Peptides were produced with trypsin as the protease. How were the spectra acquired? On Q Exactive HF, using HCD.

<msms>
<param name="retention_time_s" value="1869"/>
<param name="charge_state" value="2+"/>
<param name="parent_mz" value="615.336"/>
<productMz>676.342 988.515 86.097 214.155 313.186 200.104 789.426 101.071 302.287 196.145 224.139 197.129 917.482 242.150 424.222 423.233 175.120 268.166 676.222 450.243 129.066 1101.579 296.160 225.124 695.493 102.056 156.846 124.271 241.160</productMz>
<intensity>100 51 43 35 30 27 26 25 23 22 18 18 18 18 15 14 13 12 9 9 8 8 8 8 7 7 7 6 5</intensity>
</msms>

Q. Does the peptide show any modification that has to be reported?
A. The answer is no.

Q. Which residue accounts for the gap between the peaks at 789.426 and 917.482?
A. Gap 128.056: glutamine (Q), residue mass 128.059.

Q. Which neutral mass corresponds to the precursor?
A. Take the m/z, subtract 1.00728, multiply what remains by 2, and you get 1228.657 Da.

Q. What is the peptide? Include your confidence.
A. QLAQIPEQFR (prob. 99%)

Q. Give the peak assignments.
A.
mz,ion
86.097,L/I immonium
101.071,a(1)
102.056,E immonium
175.120,y(1)
200.104,AQ internal
214.155,a(2)
224.139,b(2)-H2O
225.124,b(2)-NH3
242.150,b(2)
296.160,b(3)-NH3
313.186,b(3)
423.233,b(4)-H2O
424.222,b(4)-NH3
450.243,y(3)
676.342,y(5)
789.426,y(6)
917.482,y(7)
988.515,y(8)

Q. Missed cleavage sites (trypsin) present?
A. Missed sites: 0.

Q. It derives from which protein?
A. Bifunctional inhibitor/plant lipid transfer protein/seed storage helical domain-containing protein (LOC123410516, A0A8I6Z5Z3, Hordeum vulgare), residues 237 to 246.

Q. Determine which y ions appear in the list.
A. y1, y3, y5, y6, y7 and y8.

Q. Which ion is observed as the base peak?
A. m/z 676.342 is identified as y(5), representing the last 5 residues (PEQFR), charge 1+.